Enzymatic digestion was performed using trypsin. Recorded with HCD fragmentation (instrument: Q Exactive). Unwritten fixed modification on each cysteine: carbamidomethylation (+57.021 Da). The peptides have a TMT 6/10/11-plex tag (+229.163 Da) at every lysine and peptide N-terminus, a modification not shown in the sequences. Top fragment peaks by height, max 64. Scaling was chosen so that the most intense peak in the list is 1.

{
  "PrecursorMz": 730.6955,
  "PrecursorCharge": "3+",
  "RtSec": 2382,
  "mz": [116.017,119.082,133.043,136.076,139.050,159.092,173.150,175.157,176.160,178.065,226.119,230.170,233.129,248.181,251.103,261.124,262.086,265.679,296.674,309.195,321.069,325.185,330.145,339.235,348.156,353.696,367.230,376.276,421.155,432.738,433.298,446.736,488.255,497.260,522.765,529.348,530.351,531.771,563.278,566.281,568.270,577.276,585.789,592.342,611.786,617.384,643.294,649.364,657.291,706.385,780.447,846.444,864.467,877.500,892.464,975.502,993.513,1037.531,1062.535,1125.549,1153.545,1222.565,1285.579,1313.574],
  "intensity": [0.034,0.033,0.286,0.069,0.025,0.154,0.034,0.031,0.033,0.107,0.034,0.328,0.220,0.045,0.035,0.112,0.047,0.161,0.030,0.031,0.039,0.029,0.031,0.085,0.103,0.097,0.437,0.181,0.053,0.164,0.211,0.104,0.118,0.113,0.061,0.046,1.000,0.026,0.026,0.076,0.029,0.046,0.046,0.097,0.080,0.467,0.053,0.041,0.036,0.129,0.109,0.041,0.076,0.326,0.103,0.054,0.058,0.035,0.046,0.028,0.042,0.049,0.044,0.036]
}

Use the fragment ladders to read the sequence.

The uncharged mass of the precursor at m/z 730.6955 (3+) is 2189.065 Da.

Take water plus a proton (19.018) as the start and read the y series from the C-terminus:
y1 376.276: +357.258 = K(+229.16)
y2 433.298: +57.022 = G
y3 530.351: +97.053 = P
y4 617.384: +87.033 = S
y5 780.447: +163.063 = Y
y6 877.500: +97.053 = P
y7 1037.531: +160.031 = C(+57.02)
Going from the last y ion to the whole peptide (MH+): 1152.54 = a stretch of undetermined residues

b ions: N-terminus first, starting mass one proton (1.007):
b1 367.230: +366.223 = H with the terminal +229.16
b3 592.342: +225.112 = a gap consistent with P + Q
b4 649.364: +57.022 = G
b5 706.385: +57.021 = G
b6 892.464: +186.079 = W
b7 993.513: +101.049 = T
b8 1153.545: +160.032 = C(+57.02)
b9 1313.574: +160.029 = C(+57.02)

Putting the steps together: H[gap 225.112]GGWTCCPYSPGK. This is not a full sequence.

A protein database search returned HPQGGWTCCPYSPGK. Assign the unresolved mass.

225.112 Da is PQ, whose residues add up to 225.111.
Its calculated mass is 2189.055 Da, and the precursor gives 2189.065.

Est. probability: 99%
Fragment ions: 133.043 is immonium C(cam) | 136.076 is immonium Y | 159.092 is immonium W | 226.119 is internal-PQ | 230.170 is whole tag | 233.129 is internal-PY-CO | 251.103 is internal-YS | 261.124 is internal-PY | 262.086 is internal-TC | 265.679 is y3++ | 296.674 is b3++ | 309.195 is y4++ | 321.069 is internal-CC | 325.185 is b4++ | 330.145 is internal-PYS-H2O | 339.235 is a1 | 348.156 is internal-PYS | 353.696 is b5++ | 367.230 is b1 | 376.276 is y1 | 421.155 is internal-CPY | 433.298 is y2 | 446.736 is b6++ | 488.255 is b7-H2O++ | 497.260 is b7++ | 530.351 is y3 | 568.270 is b8-H2O++ | 577.276 is b8++ | 592.342 is b3 | 617.384 is y4 | 649.364 is b4 | 657.291 is b9++ | 706.385 is b5 | 780.447 is y5 | 864.467 is a6 | 877.500 is y6 | 892.464 is b6 | 975.502 is b7-H2O | 993.513 is b7 | 1037.531 is y7 | 1125.549 is a8 | 1153.545 is b8 | 1285.579 is a9 | 1313.574 is b9